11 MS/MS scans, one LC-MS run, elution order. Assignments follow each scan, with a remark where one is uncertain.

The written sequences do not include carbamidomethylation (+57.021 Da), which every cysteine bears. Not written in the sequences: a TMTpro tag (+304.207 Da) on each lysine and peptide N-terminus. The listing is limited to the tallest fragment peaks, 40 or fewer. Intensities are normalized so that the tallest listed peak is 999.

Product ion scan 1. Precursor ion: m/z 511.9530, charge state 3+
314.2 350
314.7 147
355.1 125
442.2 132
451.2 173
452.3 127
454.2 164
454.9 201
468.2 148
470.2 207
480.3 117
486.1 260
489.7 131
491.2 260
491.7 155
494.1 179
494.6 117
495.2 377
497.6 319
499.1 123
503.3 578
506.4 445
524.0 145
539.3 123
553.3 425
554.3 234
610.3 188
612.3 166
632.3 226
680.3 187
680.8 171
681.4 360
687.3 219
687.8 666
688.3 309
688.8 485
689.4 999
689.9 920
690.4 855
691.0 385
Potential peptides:
* FTPQEAAGRPR [0.99]
Neutral mass: 1532.837 Da
Peaks accounted for:
y6 2+: 314.2
b5 2+: 454.2
b6 2+: 489.7
y9 2+: 491.2
b2: 553.3
b3-H2O or b9 2+: 632.3
b10 2+: 680.3

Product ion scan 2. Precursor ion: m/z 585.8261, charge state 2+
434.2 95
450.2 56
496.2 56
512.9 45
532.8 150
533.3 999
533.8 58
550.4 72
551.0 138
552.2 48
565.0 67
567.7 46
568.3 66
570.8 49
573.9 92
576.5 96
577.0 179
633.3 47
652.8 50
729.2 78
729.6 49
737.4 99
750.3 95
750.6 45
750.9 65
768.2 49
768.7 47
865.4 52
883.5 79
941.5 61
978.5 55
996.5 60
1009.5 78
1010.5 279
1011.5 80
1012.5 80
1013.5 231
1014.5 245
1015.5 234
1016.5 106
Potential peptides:
* EAAGYSIR [0.90]
Neutral mass: 1169.638 Da
Peaks accounted for:
b1: 434.2
b3: 576.5
parent-H2O 2+: 577.0
b4: 633.3
y7: 737.4
b6-H2O: 865.4
b6: 883.5
b7-H2O: 978.5
b7: 996.5

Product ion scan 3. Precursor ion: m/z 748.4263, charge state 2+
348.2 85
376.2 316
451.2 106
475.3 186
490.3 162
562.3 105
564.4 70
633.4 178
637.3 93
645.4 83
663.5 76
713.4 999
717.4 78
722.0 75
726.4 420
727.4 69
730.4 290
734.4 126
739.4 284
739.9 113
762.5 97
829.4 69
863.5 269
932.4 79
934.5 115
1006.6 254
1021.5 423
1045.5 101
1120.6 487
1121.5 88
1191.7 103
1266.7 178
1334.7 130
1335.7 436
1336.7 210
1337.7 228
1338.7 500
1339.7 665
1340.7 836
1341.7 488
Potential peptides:
* AVSTVTPTYPR [0.99]
Neutral mass: 1494.838 Da
Peaks accounted for:
a1: 348.2
b1: 376.2
b2: 475.3
b3: 562.3
y5: 633.4
b4-H2O: 645.4
b4: 663.5
y6-NH3: 717.4
y6: 734.4
parent-H2O 2+: 739.4
b5: 762.5
b6: 863.5
y8: 934.5
y9: 1021.5
y10: 1120.6
y10 iso1: 1121.5

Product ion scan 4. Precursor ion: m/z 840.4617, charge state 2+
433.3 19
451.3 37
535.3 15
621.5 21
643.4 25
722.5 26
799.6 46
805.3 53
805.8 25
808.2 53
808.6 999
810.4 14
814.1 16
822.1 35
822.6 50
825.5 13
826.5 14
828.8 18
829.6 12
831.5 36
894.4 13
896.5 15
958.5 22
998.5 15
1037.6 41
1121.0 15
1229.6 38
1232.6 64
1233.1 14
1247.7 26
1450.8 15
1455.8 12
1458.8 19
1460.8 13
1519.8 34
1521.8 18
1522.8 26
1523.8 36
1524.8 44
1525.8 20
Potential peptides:
* TEM[+15.9949]FETGLK [0.90]
Neutral mass: 1678.909 Da
Peaks accounted for:
y1-H2O: 433.3
y1: 451.3
b2: 535.3
y3: 621.5
y4: 722.5
parent-H2O 2+: 831.5
b5: 958.5
b8: 1229.6

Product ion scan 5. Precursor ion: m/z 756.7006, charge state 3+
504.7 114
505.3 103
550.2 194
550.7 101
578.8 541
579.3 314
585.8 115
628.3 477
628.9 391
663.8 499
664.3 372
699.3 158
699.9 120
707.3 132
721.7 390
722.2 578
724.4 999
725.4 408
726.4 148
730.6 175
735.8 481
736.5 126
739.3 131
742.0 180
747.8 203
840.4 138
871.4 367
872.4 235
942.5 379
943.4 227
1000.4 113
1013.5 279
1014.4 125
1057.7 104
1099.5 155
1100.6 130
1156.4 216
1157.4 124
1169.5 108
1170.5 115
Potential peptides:
* ESGDFCVGVAAFPAM[+15.9949]HPR [0.99]
Neutral mass: 2267.080 Da
Peaks accounted for:
a3 or b7 2+: 550.2
y11 2+: 585.8
b9 2+: 628.3
b10 2+: 663.8
b11 2+: 699.3
y6-NH3: 707.3
y6: 724.4
y6 iso1: 725.4
b5: 840.4
y7: 871.4
y7 iso1: 872.4
y8: 942.5
y8 iso1: 943.4
b6: 1000.4
y9: 1013.5
y9 iso1: 1014.4
b7: 1099.5
b7 iso1: 1100.6
b8: 1156.4
b8 iso1: 1157.4
y11: 1169.5

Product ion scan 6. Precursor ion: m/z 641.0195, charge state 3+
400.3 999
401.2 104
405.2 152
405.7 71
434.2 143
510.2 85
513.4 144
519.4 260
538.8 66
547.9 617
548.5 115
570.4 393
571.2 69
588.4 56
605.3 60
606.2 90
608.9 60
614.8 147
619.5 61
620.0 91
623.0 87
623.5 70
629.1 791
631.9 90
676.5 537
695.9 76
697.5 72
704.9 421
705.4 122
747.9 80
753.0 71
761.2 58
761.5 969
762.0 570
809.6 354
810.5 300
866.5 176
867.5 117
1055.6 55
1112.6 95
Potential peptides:
* SASFLGSTGPAAGIPQR [0.99]
Neutral mass: 1920.037 Da
Peaks accounted for:
y3: 400.3
y3 iso1: 401.2
y8 2+: 405.2
y9 2+ or b6 2+: 434.2
y4: 513.4
y5: 570.4
y5 iso1: 571.2
b10 2+: 605.3
y6-H2O: 623.5
b11-H2O 2+: 631.9
b12 2+: 676.5
b13-H2O 2+: 695.9
b4: 697.5
b13 2+: 704.9
b14 2+: 761.5
y8: 809.6
y9: 866.5
b8: 1055.6
b9: 1112.6

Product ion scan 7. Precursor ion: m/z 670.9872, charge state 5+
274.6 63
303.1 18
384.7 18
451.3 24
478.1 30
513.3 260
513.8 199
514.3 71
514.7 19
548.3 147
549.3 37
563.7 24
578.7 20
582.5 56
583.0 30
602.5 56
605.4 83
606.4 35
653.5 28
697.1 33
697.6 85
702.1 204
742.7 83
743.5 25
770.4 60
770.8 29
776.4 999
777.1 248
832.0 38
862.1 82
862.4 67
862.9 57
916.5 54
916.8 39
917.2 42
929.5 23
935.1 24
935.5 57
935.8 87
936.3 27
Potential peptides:
* LPAKPTRPYVPGEPLTPCYGPK [0.90]
Neutral mass: 3349.900 Da
Peaks accounted for:
y2 2+: 274.6
y1: 451.3
y6 2+: 513.3
y2: 548.3
y2 iso1: 549.3
y3: 605.4
y3 iso1: 606.4
b15 3+: 742.7
b16 3+: 776.4
b18 3+: 862.1

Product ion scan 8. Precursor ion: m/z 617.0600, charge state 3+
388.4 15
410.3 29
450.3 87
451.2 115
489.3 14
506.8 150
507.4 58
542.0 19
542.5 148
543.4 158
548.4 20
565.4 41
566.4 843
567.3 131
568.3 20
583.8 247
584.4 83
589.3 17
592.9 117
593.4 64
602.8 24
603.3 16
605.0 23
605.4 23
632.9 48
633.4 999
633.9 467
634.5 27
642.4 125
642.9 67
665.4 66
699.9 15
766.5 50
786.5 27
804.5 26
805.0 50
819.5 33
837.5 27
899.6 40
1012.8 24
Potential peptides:
* LAPSLLIATVDK [0.99]
Neutral mass: 1848.158 Da
Peaks accounted for:
b6 2+: 450.3
y1: 451.2
b2: 489.3
b7 2+: 506.8
b8 2+: 542.5
y2: 566.4
y2 iso1: 567.3
b9-H2O 2+: 583.8
b9 2+: 592.9
b10-H2O 2+: 633.4
b10 2+: 642.4
y3: 665.4
y4: 766.5
b5: 786.5
y5-H2O: 819.5
y5: 837.5
b6: 899.6
b7: 1012.8

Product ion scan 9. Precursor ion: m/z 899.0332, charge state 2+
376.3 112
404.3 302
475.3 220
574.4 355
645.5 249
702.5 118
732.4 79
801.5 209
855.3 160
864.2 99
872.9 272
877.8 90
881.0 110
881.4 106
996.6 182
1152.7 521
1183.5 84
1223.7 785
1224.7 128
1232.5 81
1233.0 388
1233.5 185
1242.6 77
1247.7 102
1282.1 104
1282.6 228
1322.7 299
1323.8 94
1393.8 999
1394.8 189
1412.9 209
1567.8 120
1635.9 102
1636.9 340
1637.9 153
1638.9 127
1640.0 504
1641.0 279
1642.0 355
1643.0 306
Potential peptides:
* VAVAGVTYSLFPIR [0.99]
Neutral mass: 1796.052 Da
Peaks accounted for:
a1: 376.3
b1: 404.3
b2: 475.3
b3: 574.4
y5 or b4: 645.5
b5: 702.5
y6: 732.4
b6: 801.5
y8: 996.6
y10: 1152.7
y11: 1223.7
y11 iso1: 1224.7
b10-H2O: 1247.7
y12: 1322.7
y12 iso1: 1323.8
y13: 1393.8
b11: 1412.9

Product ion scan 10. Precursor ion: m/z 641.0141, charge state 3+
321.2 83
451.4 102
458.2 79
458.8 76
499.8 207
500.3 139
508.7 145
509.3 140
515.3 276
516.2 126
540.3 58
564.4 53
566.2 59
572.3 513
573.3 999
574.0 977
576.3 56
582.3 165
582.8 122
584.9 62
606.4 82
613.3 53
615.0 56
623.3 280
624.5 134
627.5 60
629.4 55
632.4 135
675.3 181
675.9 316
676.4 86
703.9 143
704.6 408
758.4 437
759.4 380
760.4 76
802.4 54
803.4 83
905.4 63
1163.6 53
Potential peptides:
* ALSPEITFWGPWGR [0.99]
Neutral mass: 1920.020 Da
Peaks accounted for:
b7-H2O 2+: 499.8
b7 2+: 508.7
y4: 515.3
y4 iso1: 516.2
y5: 572.3
b8-H2O 2+: 573.3
b3: 576.3
b8 2+: 582.3
b9 2+: 675.9
b10 2+: 703.9
y6: 758.4
b5: 802.4
y7: 905.4
b8: 1163.6

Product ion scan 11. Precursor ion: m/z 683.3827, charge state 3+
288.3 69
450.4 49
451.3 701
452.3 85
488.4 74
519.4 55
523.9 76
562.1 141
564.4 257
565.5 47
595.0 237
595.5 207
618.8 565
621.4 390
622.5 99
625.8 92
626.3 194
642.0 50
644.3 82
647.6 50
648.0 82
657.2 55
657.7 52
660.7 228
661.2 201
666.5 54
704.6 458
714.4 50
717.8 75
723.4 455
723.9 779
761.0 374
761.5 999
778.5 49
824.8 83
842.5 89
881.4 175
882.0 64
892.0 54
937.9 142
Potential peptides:
* CAAAALLACGAAELLLR [0.60]
Neutral mass: 2047.126 Da
Peaks accounted for:
y2: 288.3
b8 2+: 523.9
b9-H2O 2+: 595.0
y5-NH3: 626.3
y6: 714.4
b14 2+: 824.8
y8: 842.5
b15 2+: 881.4
b16 2+: 937.9

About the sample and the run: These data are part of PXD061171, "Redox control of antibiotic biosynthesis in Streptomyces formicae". Taxon: Streptomyces formicae. Sample details: material: whole-cell biomass; medium: SFM agar; time: 5 days growth. For digestion, trypsin was used. Recorded with CID fragmentation (instrument: Orbitrap Eclipse). Fragment tolerance: 0.5 m/z.